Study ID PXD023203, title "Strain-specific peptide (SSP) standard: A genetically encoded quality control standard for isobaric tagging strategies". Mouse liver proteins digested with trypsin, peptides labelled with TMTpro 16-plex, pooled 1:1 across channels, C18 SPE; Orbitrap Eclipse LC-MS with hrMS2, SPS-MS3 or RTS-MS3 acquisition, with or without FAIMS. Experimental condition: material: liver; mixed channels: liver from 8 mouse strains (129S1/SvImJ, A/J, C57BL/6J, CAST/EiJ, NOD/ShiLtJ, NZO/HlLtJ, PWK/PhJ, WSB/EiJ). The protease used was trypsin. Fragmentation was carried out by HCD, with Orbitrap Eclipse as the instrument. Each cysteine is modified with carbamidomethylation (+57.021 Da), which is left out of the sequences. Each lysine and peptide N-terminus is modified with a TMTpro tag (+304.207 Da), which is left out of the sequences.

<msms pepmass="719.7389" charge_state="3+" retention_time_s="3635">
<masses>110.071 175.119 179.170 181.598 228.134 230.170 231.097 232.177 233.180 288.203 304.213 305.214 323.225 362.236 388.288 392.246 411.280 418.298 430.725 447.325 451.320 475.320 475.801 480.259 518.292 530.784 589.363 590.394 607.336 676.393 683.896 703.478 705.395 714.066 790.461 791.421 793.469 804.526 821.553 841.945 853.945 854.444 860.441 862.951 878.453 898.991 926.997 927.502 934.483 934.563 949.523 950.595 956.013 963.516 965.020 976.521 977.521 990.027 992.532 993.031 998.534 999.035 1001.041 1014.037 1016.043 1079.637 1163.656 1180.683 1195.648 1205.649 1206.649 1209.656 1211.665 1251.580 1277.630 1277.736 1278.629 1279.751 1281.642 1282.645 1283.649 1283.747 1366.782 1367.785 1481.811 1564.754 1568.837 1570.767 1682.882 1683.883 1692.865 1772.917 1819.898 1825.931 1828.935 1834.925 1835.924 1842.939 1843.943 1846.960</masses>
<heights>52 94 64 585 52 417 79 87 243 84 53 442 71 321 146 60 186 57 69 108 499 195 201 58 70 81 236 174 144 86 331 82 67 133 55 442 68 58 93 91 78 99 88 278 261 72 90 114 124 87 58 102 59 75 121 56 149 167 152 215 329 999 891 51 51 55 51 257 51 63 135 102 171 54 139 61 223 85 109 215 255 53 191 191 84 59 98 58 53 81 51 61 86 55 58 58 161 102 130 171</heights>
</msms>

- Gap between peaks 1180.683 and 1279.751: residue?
  The spacing of 99.068 matches valine (V), whose residue mass is 99.068.

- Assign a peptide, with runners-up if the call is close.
  GLNSDSVTEETLRK 99%

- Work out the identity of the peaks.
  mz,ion
451.320,y1 +K
304.213,y2^2 +R
821.553,y4 +TL
411.280,y4^2
950.595,y5 +E
475.801,y5^2
1079.637,y6 +E
1180.683,y7 +T
1279.751,y8 +V
1366.782,y9 +S
683.896,y9^2
1481.811,y10 +D
1568.837,y11 +S
1682.882,y12 +N
841.945,y12^2
362.236,b1 +G
475.320,b2 +L
589.363,b3 +N
676.393,b4 +S
791.421,b5 +D
878.453,b6 +S
977.521,b7 +V
853.945,b13^2
590.394,y2-NH3
703.478,y3-NH3
804.526,y4-NH3
1163.656,y7-NH3
860.441,b6-H2O
447.325,a2
949.523,a7
714.066,p-NH3^3
305.214,whole tag
854.444,b13^2 isotope
1367.785,y9 isotope
1683.883,y12 isotope

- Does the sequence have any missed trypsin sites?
  Yes, 1: after R13.

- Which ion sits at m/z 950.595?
  m/z 950.595: y5, the last 5 residues (ETLRK), charge 1+.

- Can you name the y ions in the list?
  y1, y2, y4, y5, y6, y7, y8, y9, y10, y11 and y12.